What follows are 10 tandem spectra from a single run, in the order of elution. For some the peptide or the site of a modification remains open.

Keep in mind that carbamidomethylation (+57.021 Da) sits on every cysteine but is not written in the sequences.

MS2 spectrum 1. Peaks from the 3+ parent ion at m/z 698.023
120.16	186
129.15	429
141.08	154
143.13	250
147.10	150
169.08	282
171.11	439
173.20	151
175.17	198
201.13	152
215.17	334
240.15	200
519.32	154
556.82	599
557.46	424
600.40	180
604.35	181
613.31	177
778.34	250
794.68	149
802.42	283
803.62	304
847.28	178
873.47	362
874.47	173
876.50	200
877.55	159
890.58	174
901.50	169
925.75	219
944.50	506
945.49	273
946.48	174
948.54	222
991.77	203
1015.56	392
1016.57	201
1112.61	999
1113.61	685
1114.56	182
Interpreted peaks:
120.16: imm F
129.15: y1-H2O
147.10: y1
201.13: y2-NH3
215.17: a2
519.32: y5
778.34: b14-H2O²⁺
794.68: y15²⁺
876.50: y8
901.50: b8-H2O
925.75: y17²⁺
Top candidate: EIFDSRGNPTVEVEVTTAK
Match confidence: leaning, 75%
Measured neutral mass: 2091.047 Da

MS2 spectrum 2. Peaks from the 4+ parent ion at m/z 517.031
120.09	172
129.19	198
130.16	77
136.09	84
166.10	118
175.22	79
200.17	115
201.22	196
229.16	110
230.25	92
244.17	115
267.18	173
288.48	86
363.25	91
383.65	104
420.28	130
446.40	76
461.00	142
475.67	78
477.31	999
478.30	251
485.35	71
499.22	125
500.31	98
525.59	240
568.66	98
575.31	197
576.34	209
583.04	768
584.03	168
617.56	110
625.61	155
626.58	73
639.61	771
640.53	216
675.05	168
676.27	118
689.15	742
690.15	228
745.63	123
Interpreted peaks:
175.22: y1
244.17: b3
363.25: y3
420.28: y4
477.31: y5
478.30: y5 M+1
568.66: b17³⁺
576.34: y6
583.04: b11²⁺
639.61: b12²⁺
689.15: b13²⁺
745.63: b14²⁺
Top candidate: DAGLGKNEIHEIVLVGGSTR
Match confidence: confident, 99%
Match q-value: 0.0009; Measured neutral mass: 2064.095 Da; Residues the ladder does not order: D1-G3, L4-E11, S18-T19

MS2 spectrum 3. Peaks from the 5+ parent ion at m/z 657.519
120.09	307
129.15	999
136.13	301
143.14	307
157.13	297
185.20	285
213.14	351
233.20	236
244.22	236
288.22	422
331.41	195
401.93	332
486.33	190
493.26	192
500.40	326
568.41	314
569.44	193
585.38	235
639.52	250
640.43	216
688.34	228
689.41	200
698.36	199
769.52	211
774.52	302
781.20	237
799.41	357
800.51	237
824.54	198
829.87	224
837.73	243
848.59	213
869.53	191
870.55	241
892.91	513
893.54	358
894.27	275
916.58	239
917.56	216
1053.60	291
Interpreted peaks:
120.09: imm F
136.13: imm Y
157.13: y1-H2O
288.22: y2
486.33: b5
500.40: y4
585.38: b6
688.34: y18³⁺
698.36: b7
769.52: a8 or b21-H2O³⁺
774.52: y6
829.87: y21³⁺
837.73: b23³⁺
848.59: y15²⁺
Top candidate: TPTADVLVFDYTKHPSKPDPNGECNPDLR
Match confidence: fairly confident, 90%
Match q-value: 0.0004; Measured neutral mass: 3282.559 Da; Residues the ladder does not order: T1-D5, F9-Y11, T12-H14, P15-E23, C24-N25, P26-D27, L28-R29

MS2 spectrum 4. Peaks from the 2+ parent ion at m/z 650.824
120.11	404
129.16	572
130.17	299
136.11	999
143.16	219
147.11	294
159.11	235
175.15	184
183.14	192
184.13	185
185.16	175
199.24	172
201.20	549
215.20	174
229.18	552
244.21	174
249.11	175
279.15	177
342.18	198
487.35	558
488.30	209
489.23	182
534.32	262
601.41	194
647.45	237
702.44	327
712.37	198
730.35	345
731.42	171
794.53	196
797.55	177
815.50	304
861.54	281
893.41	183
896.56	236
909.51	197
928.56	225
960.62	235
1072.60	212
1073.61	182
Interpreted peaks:
120.11: imm F
129.16: y1-H2O
136.11: imm Y
147.11: y1
201.20: a2
229.18: b2
534.32: y6
647.45: y7
794.53: y8
909.51: y9
1072.60: y10
1073.61: y10 M+1
Top candidate: EVYDFLASASAK
Match confidence: confident, 98%
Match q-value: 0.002; Measured neutral mass: 1299.633 Da; Residues the ladder does not order: E1-V2, A7-A11

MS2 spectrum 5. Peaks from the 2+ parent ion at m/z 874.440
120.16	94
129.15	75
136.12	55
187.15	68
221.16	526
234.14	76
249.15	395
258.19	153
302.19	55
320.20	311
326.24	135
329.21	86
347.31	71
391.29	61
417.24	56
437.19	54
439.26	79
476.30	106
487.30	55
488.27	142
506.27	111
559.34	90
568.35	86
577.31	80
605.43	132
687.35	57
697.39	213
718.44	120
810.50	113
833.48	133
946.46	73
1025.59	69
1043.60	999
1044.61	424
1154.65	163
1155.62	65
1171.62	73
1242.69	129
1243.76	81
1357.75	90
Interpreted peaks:
120.16: imm F
129.15: y1-H2O
221.16: a2
234.14: y2
249.15: b2
302.19: b3-H2O
320.20: b3
329.21: y3-H2O
347.31: y3
391.29: b4
476.30: y4
488.27: b5-H2O
506.27: b5
559.34: b6-H2O
577.31: b6
605.43: y5
687.35: b7-H2O
718.44: y6
833.48: y7
946.46: y8
1025.59: y9-H2O
1043.60: y9
1044.61: y9 M+1
1154.65: y10-NH3
1155.62: y10-NH3 M+1
1171.62: y10
1242.69: y11
1243.76: y11 M+1
1357.75: y12
Top candidate: TFAADAQPIDIEELSK
Match confidence: confident, 99%
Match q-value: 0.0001; Measured neutral mass: 1746.865 Da; Residues the ladder does not order: T1-F2, S15-K16

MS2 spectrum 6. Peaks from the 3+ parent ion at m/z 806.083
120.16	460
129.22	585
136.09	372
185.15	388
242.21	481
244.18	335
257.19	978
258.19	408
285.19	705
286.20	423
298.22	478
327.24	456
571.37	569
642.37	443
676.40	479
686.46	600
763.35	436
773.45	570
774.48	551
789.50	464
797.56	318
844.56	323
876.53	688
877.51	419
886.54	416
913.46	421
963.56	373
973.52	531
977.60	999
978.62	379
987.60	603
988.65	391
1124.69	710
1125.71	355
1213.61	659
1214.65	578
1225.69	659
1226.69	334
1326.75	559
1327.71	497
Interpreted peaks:
686.46: y6
773.45: y7
886.54: y8
987.60: y9
988.65: y9 M+1
Top candidate: NTGQITALAGCDNLTISPSLLEK
Match confidence: tentative, 60%
Measured neutral mass: 2415.227 Da

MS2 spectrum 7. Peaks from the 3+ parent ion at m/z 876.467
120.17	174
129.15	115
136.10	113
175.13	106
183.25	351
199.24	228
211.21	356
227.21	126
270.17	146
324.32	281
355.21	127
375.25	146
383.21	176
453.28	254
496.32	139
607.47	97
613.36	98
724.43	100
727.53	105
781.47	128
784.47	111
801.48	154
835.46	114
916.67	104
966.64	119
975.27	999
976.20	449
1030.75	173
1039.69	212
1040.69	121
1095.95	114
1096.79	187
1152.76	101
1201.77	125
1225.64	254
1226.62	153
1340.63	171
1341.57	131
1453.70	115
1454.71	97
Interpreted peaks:
136.10: imm Y
175.13: y1
199.24: a2
227.21: b2
270.17: y2-H2O
324.32: b3
375.25: y3
613.36: y11²⁺
727.53: y13²⁺
781.47: y6
801.48: y22³⁺
975.27: y18²⁺
1030.75: y19-H2O²⁺
1039.69: y19²⁺
1095.95: y20²⁺
1152.76: y21²⁺
1225.64: y11
1226.62: y11 M+1
1340.63: y12
1341.57: y12 M+1
1453.70: y13
1454.71: y13 M+1
Top candidate: LLPLLEPGDIIIDGGNSEYKDSIR
Match confidence: fairly confident, 90%
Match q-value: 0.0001; Measured neutral mass: 2626.379 Da; Residues the ladder does not order: P7-I11, G14-E18, Y19-D21, S22-I23

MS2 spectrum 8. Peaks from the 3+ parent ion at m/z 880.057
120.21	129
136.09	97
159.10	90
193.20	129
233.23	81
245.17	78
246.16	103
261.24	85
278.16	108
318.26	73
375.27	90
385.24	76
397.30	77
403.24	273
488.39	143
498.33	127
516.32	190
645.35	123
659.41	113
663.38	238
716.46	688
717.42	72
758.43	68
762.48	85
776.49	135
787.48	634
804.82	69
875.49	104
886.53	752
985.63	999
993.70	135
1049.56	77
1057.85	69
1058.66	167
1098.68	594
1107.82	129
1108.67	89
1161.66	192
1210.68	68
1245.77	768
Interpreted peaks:
120.21: imm F
136.09: imm Y
193.20: a2
278.16: b3
318.26: y3
397.30: a4
645.35: y12²⁺
804.82: y14²⁺
993.70: y17²⁺
1057.85: y18²⁺
1098.68: y19-H2O²⁺
1107.82: y19²⁺
Top candidate: GYGFVEFDDYRDAEDAIDELNGK
Match confidence: fairly confident, 90%
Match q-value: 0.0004; Measured neutral mass: 2637.149 Da; Residues the ladder does not order: G1-G3, F7-D9, Y10-R11, D12-L20, N21-K23

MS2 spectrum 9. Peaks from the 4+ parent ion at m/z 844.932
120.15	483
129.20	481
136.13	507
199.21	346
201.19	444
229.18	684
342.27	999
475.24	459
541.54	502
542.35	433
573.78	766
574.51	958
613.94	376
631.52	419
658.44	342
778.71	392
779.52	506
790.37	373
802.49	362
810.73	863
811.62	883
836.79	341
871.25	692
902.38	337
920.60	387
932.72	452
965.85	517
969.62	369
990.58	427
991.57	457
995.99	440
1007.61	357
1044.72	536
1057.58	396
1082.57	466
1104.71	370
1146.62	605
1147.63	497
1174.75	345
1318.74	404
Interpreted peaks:
120.15: imm F
136.13: imm Y
201.19: a2
229.18: b2
342.27: b3
631.52: y10²⁺
902.38: y7
1146.62: y9
1147.63: y9 M+1
Top candidate: IDLLQALGADVRPVPVVPFDDPM[Oxidation]NYNHQAR
Match confidence: fairly confident, 90%
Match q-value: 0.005; Measured neutral mass: 3375.699 Da; Residues the ladder does not order: I1-D2, L4-D20, P22-M23, N24-R30

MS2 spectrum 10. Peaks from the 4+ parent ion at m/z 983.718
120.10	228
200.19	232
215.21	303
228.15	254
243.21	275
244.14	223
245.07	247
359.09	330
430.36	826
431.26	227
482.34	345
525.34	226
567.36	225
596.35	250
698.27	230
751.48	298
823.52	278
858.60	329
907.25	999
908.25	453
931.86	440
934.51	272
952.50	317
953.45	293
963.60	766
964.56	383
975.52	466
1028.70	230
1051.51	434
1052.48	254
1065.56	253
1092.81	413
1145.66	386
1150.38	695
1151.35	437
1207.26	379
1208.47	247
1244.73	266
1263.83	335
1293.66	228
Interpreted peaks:
120.10: imm F
359.09: b4
430.36: y4
431.26: y4 M+1
482.34: y9²⁺
567.36: y5
751.48: y7
823.52: b8
858.60: y16²⁺
907.25: y17²⁺
934.51: b9-H2O
952.50: b9
963.60: y9
964.56: y9 M+1
1051.51: b10
1052.48: b10 M+1
1092.81: y20²⁺
1150.38: y21²⁺
1263.83: y23²⁺
1293.66: b12
Top candidate: ADDGADYDEVIEINLDELEPHVNGPFTPDLAHPVSK
Match confidence: fairly confident, 90%
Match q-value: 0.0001; Measured neutral mass: 3930.843 Da; Residues the ladder does not order: A1-G4, A5-D8, I11-E12, N14-L15, E17-E19, H21-T27, P28-D29, L30-A31, P33-K36

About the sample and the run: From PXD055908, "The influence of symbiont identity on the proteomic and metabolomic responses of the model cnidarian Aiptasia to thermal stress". Sample source (organism): Exaiptasia diaphana. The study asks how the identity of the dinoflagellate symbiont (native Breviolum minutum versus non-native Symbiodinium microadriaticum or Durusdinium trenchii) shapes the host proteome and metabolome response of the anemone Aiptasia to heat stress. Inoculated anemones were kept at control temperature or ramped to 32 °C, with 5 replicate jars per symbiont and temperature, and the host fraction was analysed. Conditions of this sample: material: host tissue fraction (symbionts removed). For digestion, trypsin was used. For these measurements the instrument was Orbitrap Fusion Lumos and fragmentation was done by HCD. Low-resolution MS/MS; allow 0.5 m/z on fragment masses.